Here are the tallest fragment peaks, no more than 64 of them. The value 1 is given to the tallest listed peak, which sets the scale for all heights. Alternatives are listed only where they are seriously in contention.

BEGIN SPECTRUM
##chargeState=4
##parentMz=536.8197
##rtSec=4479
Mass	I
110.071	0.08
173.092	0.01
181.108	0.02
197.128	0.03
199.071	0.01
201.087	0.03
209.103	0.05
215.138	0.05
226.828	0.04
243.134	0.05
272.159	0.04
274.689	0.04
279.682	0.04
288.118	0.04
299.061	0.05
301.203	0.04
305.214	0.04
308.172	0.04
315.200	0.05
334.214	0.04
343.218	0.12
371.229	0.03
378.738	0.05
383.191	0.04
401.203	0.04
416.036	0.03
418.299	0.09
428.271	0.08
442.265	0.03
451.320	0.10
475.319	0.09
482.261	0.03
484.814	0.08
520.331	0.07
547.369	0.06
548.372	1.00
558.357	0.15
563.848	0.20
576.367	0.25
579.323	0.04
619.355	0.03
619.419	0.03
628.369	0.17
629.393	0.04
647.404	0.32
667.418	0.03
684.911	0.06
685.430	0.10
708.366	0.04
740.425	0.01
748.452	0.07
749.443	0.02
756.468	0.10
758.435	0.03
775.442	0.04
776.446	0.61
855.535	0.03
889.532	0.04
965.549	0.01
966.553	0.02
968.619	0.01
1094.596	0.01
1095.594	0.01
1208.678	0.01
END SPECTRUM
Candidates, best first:
1) [+304.2071]-LGTAEIESALVAHPK[+304.2071] 0.99
Elemental formula: C84[13C]14H164N20[15N]4O28
Calculated mass: 2143.2498 Da
Bond coverage: 14 of 14
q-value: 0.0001
Observed mass: 2143.250 Da
Stretches of unproven order: none
Matched peaks: 110.071 = H immonium; 173.092 = internal TA; 181.108 = internal AH-CO; 201.087 = internal AE; 209.103 = internal AH; 215.138 = internal EI-CO; 243.134 = internal EI; 272.159 = internal SAL; 274.689 = y2++; 288.118 = internal ESA; 305.214 = whole tag; 308.172 = internal VAH; 343.218 = y3++; 371.229 = internal SALV; 378.738 = y4++; 401.203 = internal IESA; 418.299 = b1; 428.271 = y5++; 451.320 = y1; 475.319 = b2; 484.814 = y6++; 520.331 = y7++; 548.372 = y2; 558.357 = b3-H2O; 563.848 = y8++; 576.367 = b3; 628.369 = y9++; 629.393 = b4-H2O; 647.404 = b4; 667.418 = y3-H2O; 684.911 = y10++; 685.430 = y3; 740.425 = y11-H2O++; 748.452 = a5; 756.468 = y4; 758.435 = b5-H2O; 776.446 = b5; 855.535 = y5; 889.532 = b6; 968.619 = y6

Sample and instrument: Cleavage enzyme: trypsin. The mass spectrometer was Orbitrap Fusion Lumos.